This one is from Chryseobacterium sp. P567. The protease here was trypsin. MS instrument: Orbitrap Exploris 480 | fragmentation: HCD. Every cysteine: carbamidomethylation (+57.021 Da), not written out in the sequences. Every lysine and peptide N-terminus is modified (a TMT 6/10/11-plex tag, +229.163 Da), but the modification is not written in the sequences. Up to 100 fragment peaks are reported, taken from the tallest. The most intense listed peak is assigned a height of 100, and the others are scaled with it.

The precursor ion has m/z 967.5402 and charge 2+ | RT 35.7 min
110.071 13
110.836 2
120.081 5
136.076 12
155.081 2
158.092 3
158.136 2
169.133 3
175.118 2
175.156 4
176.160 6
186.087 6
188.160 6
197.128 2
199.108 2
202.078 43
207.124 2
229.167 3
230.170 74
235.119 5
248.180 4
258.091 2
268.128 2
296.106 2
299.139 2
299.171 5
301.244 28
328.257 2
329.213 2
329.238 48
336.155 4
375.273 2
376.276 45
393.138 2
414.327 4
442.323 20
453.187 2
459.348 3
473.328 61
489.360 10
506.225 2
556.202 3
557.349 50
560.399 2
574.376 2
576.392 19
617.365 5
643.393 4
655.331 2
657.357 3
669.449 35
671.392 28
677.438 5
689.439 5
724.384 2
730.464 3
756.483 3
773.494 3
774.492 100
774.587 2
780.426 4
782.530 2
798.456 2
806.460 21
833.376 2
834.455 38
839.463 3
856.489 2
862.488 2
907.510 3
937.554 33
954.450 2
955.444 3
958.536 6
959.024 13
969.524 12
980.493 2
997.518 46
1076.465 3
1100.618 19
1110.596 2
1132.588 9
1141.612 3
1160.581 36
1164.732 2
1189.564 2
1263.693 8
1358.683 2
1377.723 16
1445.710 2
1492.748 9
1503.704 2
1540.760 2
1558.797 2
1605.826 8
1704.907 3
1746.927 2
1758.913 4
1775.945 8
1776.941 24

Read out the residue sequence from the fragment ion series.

A precursor at m/z 967.5402 with charge 2+ means a neutral mass of 1933.066 Da.

The y ions, taken from the C-terminus, build up from water plus a proton (19.018):
y1 376.276: +357.258 = K(+229.16)
y2 489.360: +113.084 = L/I
y3 576.392: +87.032 = S
y4 677.438: +101.046 = T
y5 774.492: +97.054 = P
y6 937.554: +163.062 = Y
y7 1100.618: +163.064 = Y
y8 1263.693: +163.075 = Y
y9 1377.723: +114.030 = N
y10 1492.748: +115.025 = D
y11 1605.826: +113.078 = L/I
Spacing between the final y ion and MH+: 328.25 = V with the terminal +229.16

The b series is read from the N-terminus and starts from a proton (1.007):
b1 329.238: +328.231 = V with the terminal +229.16
b2 442.323: +113.085 = L/I
b3 557.349: +115.026 = D
b4 671.392: +114.043 = N
b5 834.455: +163.063 = Y
b6 997.518: +163.063 = Y
b7 1160.581: +163.063 = Y
b9 1358.683: +198.102 = a mass that would fit P + T
b10 1445.710: +87.027 = S
b11 1558.797: +113.087 = L/I
The last b ion falls 357.27 short of MH+ minus water, which corresponds to K(+229.16)

It matches VIDNYYYPTSLK, which is 1933.060 Da by calculation. These steps cannot tell L from I.

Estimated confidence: 99%
Annotated peaks:
- 376.276: y1 +K
- 489.360: y2 +L
- 576.392: y3 +S
- 677.438: y4 +T
- 774.492: y5 +P
- 937.554: y6 +Y
- 1100.618: y7 +Y
- 1263.693: y8 +Y
- 1377.723: y9 +N
- 1492.748: y10 +D
- 1605.826: y11 +I
- 329.238: b1 +V
- 442.323: b2 +I
- 557.349: b3 +D
- 671.392: b4 +N
- 834.455: b5 +Y
- 997.518: b6 +Y
- 1160.581: b7 +Y
- 1358.683: b9 +PT
- 1445.710: b10 +S
- 1558.797: b11 +L
- 756.483: y5-H2O
- 980.493: b6-NH3
- 301.244: a1
- 414.327: a2
- 643.393: a4
- 806.460: a5
- 969.524: a6
- 1132.588: a7
- 958.536: precursor-H2O 2+
- 959.024: precursor-NH3 2+
- 199.108: int. PT
- 393.138: int. DNY
- 506.225: int. IDNY
- 556.202: int. DNYY
- 136.076: imm Y
- 230.170: whole tag